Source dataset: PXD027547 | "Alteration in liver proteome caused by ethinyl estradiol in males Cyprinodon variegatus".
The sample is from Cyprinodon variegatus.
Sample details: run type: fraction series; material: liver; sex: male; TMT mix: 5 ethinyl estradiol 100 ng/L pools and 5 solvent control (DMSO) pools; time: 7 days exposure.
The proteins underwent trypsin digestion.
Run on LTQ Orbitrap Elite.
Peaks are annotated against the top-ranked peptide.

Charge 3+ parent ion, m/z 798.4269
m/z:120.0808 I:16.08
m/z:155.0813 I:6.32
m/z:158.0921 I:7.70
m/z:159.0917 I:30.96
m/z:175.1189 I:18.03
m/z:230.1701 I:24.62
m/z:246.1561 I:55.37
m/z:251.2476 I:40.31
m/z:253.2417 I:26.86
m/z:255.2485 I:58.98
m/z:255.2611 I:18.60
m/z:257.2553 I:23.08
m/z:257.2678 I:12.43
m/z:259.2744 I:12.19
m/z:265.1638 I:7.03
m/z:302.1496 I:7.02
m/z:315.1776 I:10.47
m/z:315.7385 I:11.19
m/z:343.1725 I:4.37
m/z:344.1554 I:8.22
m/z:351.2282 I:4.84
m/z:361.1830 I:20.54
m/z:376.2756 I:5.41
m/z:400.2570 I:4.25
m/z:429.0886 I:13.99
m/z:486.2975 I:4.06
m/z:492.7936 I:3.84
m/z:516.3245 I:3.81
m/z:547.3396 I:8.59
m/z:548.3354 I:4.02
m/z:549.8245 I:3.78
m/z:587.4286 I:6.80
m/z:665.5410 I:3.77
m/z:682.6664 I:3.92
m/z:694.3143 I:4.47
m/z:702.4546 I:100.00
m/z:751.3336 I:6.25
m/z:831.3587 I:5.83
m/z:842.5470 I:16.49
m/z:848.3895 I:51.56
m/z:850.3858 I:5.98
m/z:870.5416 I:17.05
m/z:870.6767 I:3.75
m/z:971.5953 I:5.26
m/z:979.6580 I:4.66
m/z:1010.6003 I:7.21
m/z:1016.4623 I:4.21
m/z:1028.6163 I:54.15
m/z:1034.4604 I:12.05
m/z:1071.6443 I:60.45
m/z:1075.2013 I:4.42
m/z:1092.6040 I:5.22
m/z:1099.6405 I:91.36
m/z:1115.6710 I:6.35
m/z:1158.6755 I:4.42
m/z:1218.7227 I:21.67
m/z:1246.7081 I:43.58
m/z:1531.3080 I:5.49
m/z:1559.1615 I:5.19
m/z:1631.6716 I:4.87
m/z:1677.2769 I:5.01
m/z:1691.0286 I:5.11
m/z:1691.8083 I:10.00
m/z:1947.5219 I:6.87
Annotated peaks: y(1) at 175.1189 | y(2) at 246.1561 | y(3) at 361.1830 | y(6) at 694.3143 | y(7) at 751.3336 | y(8) at 848.3895 | y(9) at 1034.4604 | y(16) at 1691.8083 | b(1) at 587.4286 | b(2) at 702.4546 | b(3)^2+ at 400.2570 | b(4) at 870.5416 | b(5) at 971.5953 | b(5)^2+ at 486.2975 | b(6) at 1028.6163 | b(7) at 1099.6405 | b(8) at 1246.7081 | y(1)-NH3 at 158.0921 | y(3)-H2O at 343.1725 | y(3)-NH3 at 344.1554 | y(8)-NH3 at 831.3587 | y(9)-H2O at 1016.4623 | b(6)-H2O at 1010.6003 | a(4) at 842.5470 | a(8) at 1218.7227 | internal PG at 155.0813 | internal PGF at 302.1496 | imm F at 120.0808 | imm W at 159.0917 | intact tag at 230.1701
Possible peptides:
1) (tmt)-K(tmt)DPATGAFLWPGFGEN(deam)AR (confidence 99%)
Mass error: +0.3 ppm | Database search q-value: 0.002 | From protein: phosphoenolpyruvate carboxykinase (GTP) (A0A3Q2FEZ2) | Protein positions: 528-545 | Organism: Cyprinodon variegatus | Measured neutral mass: 2392.259 Da | Residues whose order the peaks leave open: F13-E15